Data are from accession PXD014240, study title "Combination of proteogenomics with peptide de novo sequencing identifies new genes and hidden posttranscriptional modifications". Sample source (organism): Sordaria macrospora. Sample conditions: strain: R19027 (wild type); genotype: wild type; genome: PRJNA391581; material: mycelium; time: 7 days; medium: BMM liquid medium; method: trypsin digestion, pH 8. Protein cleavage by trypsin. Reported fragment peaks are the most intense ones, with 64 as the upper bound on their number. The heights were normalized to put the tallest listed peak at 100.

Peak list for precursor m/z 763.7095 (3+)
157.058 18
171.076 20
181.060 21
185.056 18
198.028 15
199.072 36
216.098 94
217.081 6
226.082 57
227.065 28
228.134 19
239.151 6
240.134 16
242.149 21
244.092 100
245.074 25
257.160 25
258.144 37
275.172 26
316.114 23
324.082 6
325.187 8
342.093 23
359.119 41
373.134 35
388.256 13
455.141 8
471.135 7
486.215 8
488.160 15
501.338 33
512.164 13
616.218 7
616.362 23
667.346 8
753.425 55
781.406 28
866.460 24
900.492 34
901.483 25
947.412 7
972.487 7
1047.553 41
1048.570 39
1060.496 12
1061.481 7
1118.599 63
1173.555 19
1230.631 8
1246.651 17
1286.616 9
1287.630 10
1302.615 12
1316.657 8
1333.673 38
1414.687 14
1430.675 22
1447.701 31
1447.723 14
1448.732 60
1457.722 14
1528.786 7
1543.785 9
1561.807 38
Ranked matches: {"NEDEAGILNSQAFFHDLIQK": "near certain, 99%"}
Mods: none | Molecular formula: C101H153N27O34 | Monoisotopic mass: 2288.1073 Da | Precursor error: -0.3 ppm | Intensity explained: 63% | Backbone bonds with an ion: 15 of 19 | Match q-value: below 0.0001 | Protein match: Acyl-protein thioesterase 1 (SMACR_05471, A0A8S8ZH91) | Protein positions: 90-109 | Species: Sordaria macrospora | Precursor neutral mass: 2288.107 Da | Order not fixed by the main ion series: N1-E2, A5-G6, Q19-K20
Ion assignments: 216.10 a2, 217.08 internal-ED-CO, 226.08 b2-H2O, 227.07 b2-NH3, 228.13 internal-LN, 242.15 internal-IQ, 244.09 b2, 245.07 internal-ED, 257.16 y2-H2O, 258.14 y2-NH3, 275.17 y2, 316.11 internal-DEA, 342.09 b3-NH3, 359.12 b3, 373.13 internal-DEAG, 388.26 y3, 471.14 b4-NH3, 488.16 b4, 501.34 y4, 616.22 b6, 616.36 y5, 667.35 y11++, 753.43 y6, 900.49 y7, 901.48 y16++, 1047.55 y8, 1118.60 y9, 1246.65 y10, 1316.66 y11-NH3, 1333.67 y11, 1447.72 y12, 1543.79 y13-NH3